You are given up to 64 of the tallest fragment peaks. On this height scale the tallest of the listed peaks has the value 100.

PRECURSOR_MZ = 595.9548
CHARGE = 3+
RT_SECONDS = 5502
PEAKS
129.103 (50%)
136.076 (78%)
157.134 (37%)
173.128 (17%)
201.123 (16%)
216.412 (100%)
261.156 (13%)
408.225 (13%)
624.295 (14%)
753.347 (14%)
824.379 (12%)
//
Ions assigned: {"y2 +NK": 261.156, "y3 +F": 408.225, "y5 +SE": 624.295, "y6 +E": 753.347, "y7 +A": 824.379, "y1-H2O": 129.103, "a2": 157.134, "internal SL-CO": 173.128, "internal SL": 201.123, "imm(Y)": 136.076}
First choice: AIGESLEVYAESEFNK - probable, 90%
Intensity explained: 73%; Cleavages seen: 5 of 15; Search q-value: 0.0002; Protein: DUF2130 domain-containing protein (IGS65_002500, A0AAX1K3Q2); Protein positions: 290-305; Observed mass: 1784.843 Da; Residues the ladder does not order: A1-Y9, S12-E13, N15-K16

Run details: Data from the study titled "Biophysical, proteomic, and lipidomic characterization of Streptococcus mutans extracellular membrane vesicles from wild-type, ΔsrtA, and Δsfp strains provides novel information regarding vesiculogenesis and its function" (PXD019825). Taxon: Streptococcus mutans serotype C. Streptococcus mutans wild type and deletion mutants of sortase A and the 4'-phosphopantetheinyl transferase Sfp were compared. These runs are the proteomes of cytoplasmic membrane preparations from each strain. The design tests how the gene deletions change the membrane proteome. The sample: material: cytoplasmic membrane; medium: Terleckyj defined medium; genotype: sfp deletion. The sample was digested using trypsin. Spectra were acquired on Q Exactive HF.